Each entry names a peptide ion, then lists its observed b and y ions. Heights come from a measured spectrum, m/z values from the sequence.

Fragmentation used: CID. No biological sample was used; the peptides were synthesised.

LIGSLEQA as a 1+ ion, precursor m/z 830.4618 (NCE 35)
[741.414, 100] = b7
[717.378, 9] = y7
[613.356, 49] = b6
[604.294, 39] = y6
[547.272, 5] = y5
[484.313, 21] = b5
[460.240, 4] = y4
[371.229, 12] = b4
[347.156, 6] = y3
[284.197, 2] = b3

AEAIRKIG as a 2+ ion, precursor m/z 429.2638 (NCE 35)
[669.404, 27] = b6
[657.441, 51] = y6
[586.404, 17] = y5
[541.309, 4] = b5
[473.319, 11] = y4
[393.745, 16] = y7++
[391.748, 90] = b7++
[385.208, 11] = b4
[335.206, 2] = b6++
[329.224, 100] = y6++
[317.218, 4] = y3
[293.705, 1] = y5++
[272.124, 9] = b3
[201.087, 23] = b2
[189.123, 7] = y2

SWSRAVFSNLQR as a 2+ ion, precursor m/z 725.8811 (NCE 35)
[1276.643, 69] = b11
[1148.585, 34] = b10
[1035.501, 42] = b9
[934.510, 100] = y8
[921.458, 14] = b8
[863.473, 54] = y7
[834.426, 32] = b7
[764.405, 91] = y6
[687.357, 45] = b6
[682.365, 22] = y11++
[638.825, 11] = b11++
[617.337, 38] = y5
[589.325, 20] = y10++
[588.289, 12] = b5
[574.796, 8] = b10++
[545.809, 14] = y9++
[530.305, 14] = y4
[518.254, 9] = b9++
[517.252, 29] = b4
[461.233, 8] = b8++
[417.716, 3] = b7++
[416.262, 9] = y3
[382.706, 6] = y6++
[361.151, 5] = b3
[303.178, 6] = y2
[274.119, 14] = b2

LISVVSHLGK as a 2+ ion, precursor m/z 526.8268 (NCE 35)
[939.562, 2] = y9
[906.541, 10] = b9
[849.519, 6] = b8
[826.478, 100] = y8
[739.446, 11] = y7
[736.435, 4] = b7
[640.378, 32] = y6
[541.309, 17] = y5
[512.344, 18] = b5
[470.285, 13] = y9++
[454.277, 7] = y4
[413.276, 43] = b4
[370.227, 1] = y7++
[368.721, 2] = b7++
[317.218, 4] = y3
[314.207, 5] = b3
[227.175, 19] = b2
[204.134, 4] = y2

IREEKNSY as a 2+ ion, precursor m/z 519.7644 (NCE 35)
[857.448, 2] = b7
[770.416, 5] = b6
[656.373, 11] = b5
[640.294, 1] = y5
[528.278, 5] = b4
[511.251, 100] = y4
[429.227, 18] = b7++
[399.235, 2] = b3
[385.711, 5] = b6++
[383.156, 2] = y3
[328.690, 2] = b5++
[270.192, 1] = b2
[269.113, 3] = y2
[182.081, 10] = y1

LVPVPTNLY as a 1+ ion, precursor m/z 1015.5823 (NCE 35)
[834.508, 17] = b8
[803.430, 100] = y7
[721.424, 2] = b7
[607.309, 55] = y5
[409.208, 2] = y3

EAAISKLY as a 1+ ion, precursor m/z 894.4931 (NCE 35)
[765.451, 4] = y7
[713.419, 100] = b7
[694.413, 5] = y6
[623.376, 4] = y5
[600.335, 17] = b6
[510.292, 16] = y4
[472.240, 8] = b5
[423.260, 7] = y3
[385.208, 7] = b4
[272.124, 3] = b3